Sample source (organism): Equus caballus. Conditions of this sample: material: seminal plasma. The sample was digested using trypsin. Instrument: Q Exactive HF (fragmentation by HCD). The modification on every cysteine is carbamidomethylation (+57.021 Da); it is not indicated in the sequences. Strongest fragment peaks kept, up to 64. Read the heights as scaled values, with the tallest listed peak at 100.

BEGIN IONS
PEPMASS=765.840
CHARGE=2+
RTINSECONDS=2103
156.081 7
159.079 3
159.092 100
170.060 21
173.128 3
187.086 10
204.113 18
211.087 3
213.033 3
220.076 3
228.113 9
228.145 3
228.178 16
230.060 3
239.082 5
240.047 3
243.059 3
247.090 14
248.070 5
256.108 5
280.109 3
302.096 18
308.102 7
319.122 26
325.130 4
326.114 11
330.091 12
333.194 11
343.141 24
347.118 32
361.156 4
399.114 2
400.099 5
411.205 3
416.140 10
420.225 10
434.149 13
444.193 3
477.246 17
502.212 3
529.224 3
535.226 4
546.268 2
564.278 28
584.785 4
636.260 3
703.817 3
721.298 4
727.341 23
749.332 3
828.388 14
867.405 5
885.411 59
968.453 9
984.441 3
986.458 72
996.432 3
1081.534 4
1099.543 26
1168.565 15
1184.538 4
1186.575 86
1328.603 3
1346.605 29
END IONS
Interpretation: WCSLTENYSGKW
Confidence: 80%
Close rivals: another sequence or form (confidence 20%)
Peaks accounted for: {"imm. W": 159.092, "b2+": 347.118, "a2+": 319.122, "int. CSL-H2O": 343.141, "y4+": 477.246, "b3+": 434.149, "y2+": 333.194, "b3-H2O+": 416.140, "y1-H2O+": 187.086, "int. CSL": 361.156, "y8+": 984.441, "b4-H2O+": 529.224}